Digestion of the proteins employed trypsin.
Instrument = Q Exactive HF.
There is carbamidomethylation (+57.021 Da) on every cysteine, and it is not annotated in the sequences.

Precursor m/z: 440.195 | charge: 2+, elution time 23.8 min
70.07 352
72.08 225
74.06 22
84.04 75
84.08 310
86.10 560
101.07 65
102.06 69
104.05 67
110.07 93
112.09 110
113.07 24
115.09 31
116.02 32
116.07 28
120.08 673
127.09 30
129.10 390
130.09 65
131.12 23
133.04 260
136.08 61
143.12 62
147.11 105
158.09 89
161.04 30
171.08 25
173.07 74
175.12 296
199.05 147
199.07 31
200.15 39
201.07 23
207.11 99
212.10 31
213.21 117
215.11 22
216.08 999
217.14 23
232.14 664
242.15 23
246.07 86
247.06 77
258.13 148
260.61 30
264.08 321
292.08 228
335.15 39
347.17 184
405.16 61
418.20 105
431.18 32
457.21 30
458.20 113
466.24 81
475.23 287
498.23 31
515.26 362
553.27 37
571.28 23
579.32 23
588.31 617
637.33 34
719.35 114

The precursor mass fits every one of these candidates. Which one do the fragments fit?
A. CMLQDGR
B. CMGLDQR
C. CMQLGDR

CMLQDGR, choice A. b and y ions matched in the spectrum: 8 for A, 5 for B and 5 for C.

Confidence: 99%
Labelled peaks: immonium Q-NH3 = 84.04, immonium L/I = 86.10, immonium Q = 101.07, immonium M = 104.05, immonium R-NH3 = 112.09, a1 = 133.04, y1-NH3 = 158.09, y1 = 175.12, y2-NH3 = 215.11, y2 = 232.14, int LQ = 242.15, a2 = 264.08, b2 = 292.08, y3 = 347.17, b3 = 405.16, y4-H2O = 457.21, y4-NH3 = 458.20, y4 = 475.23, y5-NH3 = 571.28, y5 = 588.31, y6 = 719.35